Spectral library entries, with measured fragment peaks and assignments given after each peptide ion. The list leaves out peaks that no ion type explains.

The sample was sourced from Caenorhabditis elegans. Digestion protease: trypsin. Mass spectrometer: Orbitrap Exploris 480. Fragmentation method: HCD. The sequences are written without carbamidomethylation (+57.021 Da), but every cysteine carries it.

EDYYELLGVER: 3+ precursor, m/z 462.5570
129.102 6 int GV-CO
136.075 41 immonium Y
157.097 4 int GV
175.118 20 y1
245.075 5 b2
251.101 4 int DY-CO
279.096 5 int DY
287.134 5 y2-NH3
293.113 12 int YE
304.161 7 y2
390.129 4 b3-H2O
403.227 6 y3
406.198 4 int YEL
408.139 10 b3
456.177 4 int YYE
460.249 100 y4
553.188 8 b4-H2O
571.202 7 b4
573.330 33 y5
682.230 6 b5-H2O
686.419 5 y6
700.245 8 b5
ID confidence: 0.99

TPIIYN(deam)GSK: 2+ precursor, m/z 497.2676
129.101 56 y1-H2O
130.085 15 y1-NH3
136.075 27 immonium Y
147.112 27 y1
171.112 49 a2
183.148 54 int PI-CO
199.107 34 b2
199.180 21 int II-CO
211.144 27 int PI
227.174 15 int II
291.164 32 y3
294.182 9 b3-H2O
312.190 22 b3
324.226 11 int PII
406.189 44 y4
446.739 67 y8++
569.252 79 y5
664.321 12 y6-H2O
682.336 100 y6
795.421 59 y7
892.469 15 y8
ID confidence: 0.99